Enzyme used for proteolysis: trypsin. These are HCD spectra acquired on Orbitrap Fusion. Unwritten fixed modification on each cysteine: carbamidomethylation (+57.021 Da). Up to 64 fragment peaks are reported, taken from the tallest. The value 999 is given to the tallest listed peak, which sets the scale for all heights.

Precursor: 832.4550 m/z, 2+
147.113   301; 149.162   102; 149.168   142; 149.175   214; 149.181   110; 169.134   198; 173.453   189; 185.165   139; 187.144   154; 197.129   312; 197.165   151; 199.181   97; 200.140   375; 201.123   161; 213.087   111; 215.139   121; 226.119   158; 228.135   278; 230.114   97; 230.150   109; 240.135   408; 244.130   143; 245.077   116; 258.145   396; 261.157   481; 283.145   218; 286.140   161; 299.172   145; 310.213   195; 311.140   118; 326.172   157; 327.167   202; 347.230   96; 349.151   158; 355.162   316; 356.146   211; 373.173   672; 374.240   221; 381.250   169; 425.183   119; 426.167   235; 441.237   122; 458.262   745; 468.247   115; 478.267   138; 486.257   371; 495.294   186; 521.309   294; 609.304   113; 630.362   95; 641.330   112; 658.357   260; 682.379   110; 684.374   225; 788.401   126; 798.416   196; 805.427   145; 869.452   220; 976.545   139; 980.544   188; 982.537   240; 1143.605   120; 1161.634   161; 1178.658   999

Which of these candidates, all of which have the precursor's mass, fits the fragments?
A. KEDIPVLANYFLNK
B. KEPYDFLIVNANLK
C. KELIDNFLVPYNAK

The peptide is KEDIPVLANYFLNK (A). For the b and y ions, the match counts are 15 for A, 3 for B and 2 for C.

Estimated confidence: very strong, 99%
Ions assigned:
m/z 147.113: y1
m/z 169.134: internal-PV-CO
m/z 197.129: internal-PV
m/z 200.140: internal-LN-CO
m/z 228.135: internal-LN
m/z 230.150: a2
m/z 240.135: b2-H2O
m/z 244.130: y2-NH3
m/z 245.077: internal-ED
m/z 258.145: b2
m/z 261.157: y2
m/z 283.145: internal-YF-CO
m/z 299.172: internal-LAN
m/z 310.213: internal-IPV
m/z 311.140: internal-YF
m/z 326.172: internal-DIP
m/z 349.151: internal-ANY
m/z 355.162: b3-H2O
m/z 356.146: b3-NH3
m/z 373.173: b3
m/z 374.240: y3
m/z 381.250: internal-PVLA
m/z 425.183: internal-NYF
m/z 458.262: a4
m/z 468.247: b4-H2O
m/z 486.257: b4
m/z 495.294: internal-PVLAN
m/z 521.309: y4
m/z 658.357: internal-PVLANY
m/z 682.379: b6
m/z 684.374: y5
m/z 798.416: y6
m/z 869.452: y7
m/z 980.544: b9
m/z 982.537: y8
m/z 1143.605: b10
m/z 1161.634: y10-NH3
m/z 1178.658: y10